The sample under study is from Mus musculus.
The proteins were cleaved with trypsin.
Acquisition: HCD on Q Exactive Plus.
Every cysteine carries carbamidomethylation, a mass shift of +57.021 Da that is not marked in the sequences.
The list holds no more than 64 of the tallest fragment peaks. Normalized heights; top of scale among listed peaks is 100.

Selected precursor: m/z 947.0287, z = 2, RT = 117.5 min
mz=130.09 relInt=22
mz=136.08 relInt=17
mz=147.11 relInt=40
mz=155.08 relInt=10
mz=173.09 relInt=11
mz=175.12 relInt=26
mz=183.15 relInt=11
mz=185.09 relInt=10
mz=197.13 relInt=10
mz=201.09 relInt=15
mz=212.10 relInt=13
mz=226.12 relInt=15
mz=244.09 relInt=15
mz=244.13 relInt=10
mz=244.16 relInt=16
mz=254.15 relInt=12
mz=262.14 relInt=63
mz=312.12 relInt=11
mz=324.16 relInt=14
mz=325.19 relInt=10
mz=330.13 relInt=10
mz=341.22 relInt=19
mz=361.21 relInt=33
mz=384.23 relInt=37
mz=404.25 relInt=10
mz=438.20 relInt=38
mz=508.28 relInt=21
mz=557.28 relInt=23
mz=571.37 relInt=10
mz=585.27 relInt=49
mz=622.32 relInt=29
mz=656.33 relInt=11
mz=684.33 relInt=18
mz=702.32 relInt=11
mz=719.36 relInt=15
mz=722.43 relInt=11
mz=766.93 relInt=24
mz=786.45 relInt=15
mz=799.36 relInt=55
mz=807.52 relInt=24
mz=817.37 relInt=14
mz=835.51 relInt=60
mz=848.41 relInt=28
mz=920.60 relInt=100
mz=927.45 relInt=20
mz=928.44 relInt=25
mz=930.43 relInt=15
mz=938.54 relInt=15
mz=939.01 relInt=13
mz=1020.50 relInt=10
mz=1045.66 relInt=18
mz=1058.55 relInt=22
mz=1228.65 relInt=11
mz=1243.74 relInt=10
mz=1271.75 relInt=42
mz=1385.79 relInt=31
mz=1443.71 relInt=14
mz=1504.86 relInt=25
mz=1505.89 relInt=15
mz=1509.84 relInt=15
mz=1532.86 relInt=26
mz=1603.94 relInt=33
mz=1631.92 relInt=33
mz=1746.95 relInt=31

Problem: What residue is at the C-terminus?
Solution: It is lysine (K).

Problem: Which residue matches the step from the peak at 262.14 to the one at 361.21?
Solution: The residue matching the gap of 99.07 is valine (V), residue mass 99.07.

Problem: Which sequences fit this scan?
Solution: INRPALGILPPENFVDK - 0.99

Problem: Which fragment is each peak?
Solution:
| m/z | ion |
|---|---|
| 130.09 | y_1-NH3 |
| 147.11 | y_1 |
| 244.09 | int(EN) |
| 244.13 | y_2-H2O |
| 262.14 | y_2 |
| 324.16 | int(PPE) |
| 361.21 | y_3 |
| 384.23 | b_3 |
| 438.20 | int(PPEN) |
| 508.28 | y_4 |
| 585.27 | int(PPENF) |
| 622.32 | y_5 |
| 722.43 | b_7 |
| 766.93 | b_14(2+) |
| 807.52 | a_8 |
| 835.51 | b_8 |
| 848.41 | y_7 |
| 927.45 | y_8-H2O |
| 928.44 | y_8-NH3 |
| 1045.66 | b_10 |
| 1058.55 | y_9 |
| 1228.65 | y_11 |
| 1271.75 | b_12 |
| 1385.79 | b_13 |
| 1504.86 | a_14 |
| 1509.84 | y_14 |
| 1532.86 | b_14 |
| 1603.94 | a_15 |
| 1631.92 | b_15 |
| 1746.95 | b_16 |

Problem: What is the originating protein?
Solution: 4-aminobutyrate aminotransferase, mitochondrial (Abat, P61922), residues 126 to 142.

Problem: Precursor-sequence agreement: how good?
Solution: That is an error of -4.8 ppm, since the calculated m/z is 947.0333.